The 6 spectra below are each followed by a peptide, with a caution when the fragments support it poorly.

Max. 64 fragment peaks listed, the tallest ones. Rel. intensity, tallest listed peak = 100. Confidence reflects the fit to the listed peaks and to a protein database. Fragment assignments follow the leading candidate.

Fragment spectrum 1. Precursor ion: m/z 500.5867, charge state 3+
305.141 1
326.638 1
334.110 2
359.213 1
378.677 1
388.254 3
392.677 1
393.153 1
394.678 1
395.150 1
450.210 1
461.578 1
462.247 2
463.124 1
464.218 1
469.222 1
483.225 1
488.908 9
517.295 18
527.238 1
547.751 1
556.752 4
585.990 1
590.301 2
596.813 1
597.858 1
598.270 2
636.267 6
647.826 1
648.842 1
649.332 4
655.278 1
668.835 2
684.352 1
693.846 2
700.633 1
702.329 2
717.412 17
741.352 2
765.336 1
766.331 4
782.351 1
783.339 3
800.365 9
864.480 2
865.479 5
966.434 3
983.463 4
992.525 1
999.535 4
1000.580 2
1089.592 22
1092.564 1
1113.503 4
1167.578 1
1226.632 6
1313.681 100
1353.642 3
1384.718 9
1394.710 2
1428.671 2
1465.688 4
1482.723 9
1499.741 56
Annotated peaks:
ion	m/z
y5++	359.213
y3	388.254
b4-H2O	393.153
SHPQ internal	450.210
y11+++	462.247
b8-H2O++	483.225
y4	517.295
b9-H2O++	547.751
b9++	556.752
b6	636.267
y11-NH3++	684.352
y5	717.412
b7-H2O	765.336
b7	783.339
y6	864.480
b8-NH3	966.434
b8	983.463
y7	992.525
y8	1089.592
y9	1226.632
y10	1313.681
b11	1353.642
y11	1384.718
precursor	1499.741
Putative peptide: DASHPQFK(+72.02)EIQK [highly likely]
Theoretical neutral mass: 1498.7416 Da
Backbone bonds with an ion: 10 of 11
From protein: Isochorismatase domain-containing protein 2A (Isoc2a, P85094)
Order not shown by the fragments: I10-Q11

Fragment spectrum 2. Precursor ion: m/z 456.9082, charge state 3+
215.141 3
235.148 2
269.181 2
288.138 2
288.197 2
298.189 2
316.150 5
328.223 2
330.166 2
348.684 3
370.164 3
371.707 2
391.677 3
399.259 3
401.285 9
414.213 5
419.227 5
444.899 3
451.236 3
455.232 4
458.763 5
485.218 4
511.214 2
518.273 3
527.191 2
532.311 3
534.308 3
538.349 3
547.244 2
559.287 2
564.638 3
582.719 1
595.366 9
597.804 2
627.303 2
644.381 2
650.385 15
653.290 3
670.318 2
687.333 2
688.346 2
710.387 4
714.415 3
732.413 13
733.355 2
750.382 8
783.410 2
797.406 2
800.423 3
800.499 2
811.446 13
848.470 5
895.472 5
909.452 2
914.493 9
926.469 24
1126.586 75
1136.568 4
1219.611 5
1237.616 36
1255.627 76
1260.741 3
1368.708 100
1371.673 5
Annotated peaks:
ion	m/z
a2	215.141
y2	288.197
y5++	298.189
K(+72.02)D internal	316.150
b5++	330.166
y3	401.285
precursor-NH3+++	451.236
y8-NH3++	455.232
y4	538.349
y5	595.366
b10++	597.804
y6	710.387
y7	811.446
y8-NH3	909.452
y8	926.469
y9	1126.586
y10-H2O	1237.616
y10	1255.627
precursor	1368.708
Putative peptide: IEK(+72.02)DTDGHLIR [highly likely]
Theoretical neutral mass: 1367.7045 Da
Backbone bonds with an ion: 10 of 10
From protein: Na(+)/H(+) exchange regulatory cofactor NHE-RF3 (Pdzk1, Q9JIL4)
Order not shown by the fragments: none

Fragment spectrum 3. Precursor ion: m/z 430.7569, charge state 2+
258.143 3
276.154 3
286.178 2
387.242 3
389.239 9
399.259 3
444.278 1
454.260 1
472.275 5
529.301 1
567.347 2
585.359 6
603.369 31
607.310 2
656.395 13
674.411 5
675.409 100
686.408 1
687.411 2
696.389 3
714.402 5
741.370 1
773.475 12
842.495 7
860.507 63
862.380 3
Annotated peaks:
ion	m/z
b3	258.143
y2	276.154
y6++	387.242
y3	389.239
AK(+86.04)L internal	399.259
a4	444.278
b4-H2O	454.260
b4	472.275
b5-H2O	567.347
b5	585.359
y4	603.369
y5-H2O	656.395
y5	674.411
a6	686.408
b6-H2O	696.389
b6	714.402
y6	773.475
precursor	860.507
Putative peptide: SVAK(+86.04)LEK [highly likely]
Theoretical neutral mass: 859.5015 Da
Backbone bonds with an ion: 6 of 6
Order not shown by the fragments: none

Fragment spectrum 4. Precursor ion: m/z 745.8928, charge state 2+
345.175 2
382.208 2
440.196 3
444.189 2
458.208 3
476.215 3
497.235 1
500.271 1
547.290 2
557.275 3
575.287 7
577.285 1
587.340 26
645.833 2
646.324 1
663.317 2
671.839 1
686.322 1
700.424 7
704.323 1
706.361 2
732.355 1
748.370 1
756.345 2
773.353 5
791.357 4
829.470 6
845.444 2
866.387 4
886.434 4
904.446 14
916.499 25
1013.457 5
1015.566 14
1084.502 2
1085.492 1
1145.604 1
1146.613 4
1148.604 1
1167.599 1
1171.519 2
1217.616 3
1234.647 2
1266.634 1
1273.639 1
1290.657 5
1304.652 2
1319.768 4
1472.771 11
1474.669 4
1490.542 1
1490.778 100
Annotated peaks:
ion	m/z
b4	345.175
b5-H2O	458.208
b5	476.215
a6	547.290
b6-H2O	557.275
b6	575.287
y4	587.340
y11++	645.833
y5	700.424
b8-H2O	773.353
b8	791.357
y6	829.470
b9-H2O	886.434
b9	904.446
y7	916.499
y8	1015.566
y9	1146.613
y11-NH3	1273.639
y11	1290.657
precursor	1490.778
Putative peptide: SLGSMVSEIPEK(+86.04)K [highly likely]
Theoretical neutral mass: 1489.7698 Da
Backbone bonds with an ion: 7 of 12
Order not shown by the fragments: S1-L2, G3-S4, P10-K13

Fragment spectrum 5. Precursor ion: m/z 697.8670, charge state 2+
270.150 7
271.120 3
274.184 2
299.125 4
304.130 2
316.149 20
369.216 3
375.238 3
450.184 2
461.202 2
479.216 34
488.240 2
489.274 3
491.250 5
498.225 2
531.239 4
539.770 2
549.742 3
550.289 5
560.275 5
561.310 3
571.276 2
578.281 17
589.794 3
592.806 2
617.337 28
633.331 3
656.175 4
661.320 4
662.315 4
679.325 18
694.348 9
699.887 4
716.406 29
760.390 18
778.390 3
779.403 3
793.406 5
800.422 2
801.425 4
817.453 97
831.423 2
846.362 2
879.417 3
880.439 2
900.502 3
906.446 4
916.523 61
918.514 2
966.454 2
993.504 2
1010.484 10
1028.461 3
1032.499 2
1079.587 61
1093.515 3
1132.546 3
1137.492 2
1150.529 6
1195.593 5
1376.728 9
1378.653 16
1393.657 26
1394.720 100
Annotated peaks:
ion	m/z
y2	274.184
b2-NH3	299.125
b2	316.149
y3	375.238
b3-H2O	461.202
b3	479.216
y4	489.274
a4	550.289
b4-H2O	560.275
b4	578.281
y5	617.337
b5-H2O	661.320
b5-NH3	662.315
b5	679.325
y6	716.406
b6-H2O	760.390
b6	778.390
y7-NH3	800.422
y7	817.453
b7	906.446
y8	916.523
y9	1079.587
precursor	1394.720
Putative peptide: DK(+72.02)YVTVQNTVR [highly likely]
Theoretical neutral mass: 1393.7201 Da
Backbone bonds with an ion: 8 of 10
Order not shown by the fragments: D1-K2, V10-R11

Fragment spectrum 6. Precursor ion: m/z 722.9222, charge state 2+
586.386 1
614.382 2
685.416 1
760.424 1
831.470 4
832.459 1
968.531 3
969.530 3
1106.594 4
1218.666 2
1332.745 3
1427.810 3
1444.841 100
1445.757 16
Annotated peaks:
ion	m/z
a5	586.386
b5	614.382
b6	685.416
y6	760.424
y7	831.470
y8	968.531
y8 iso1	969.530
y10	1218.666
precursor	1444.841
Putative peptide: ILLHHAANSVK(+86.04)R [less likely]

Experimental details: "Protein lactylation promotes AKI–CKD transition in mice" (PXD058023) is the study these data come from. This one is from Mus musculus. Digested with trypsin. For these measurements the instrument was timsTOF Pro. Note that fragments of known charge are reported as if singly charged.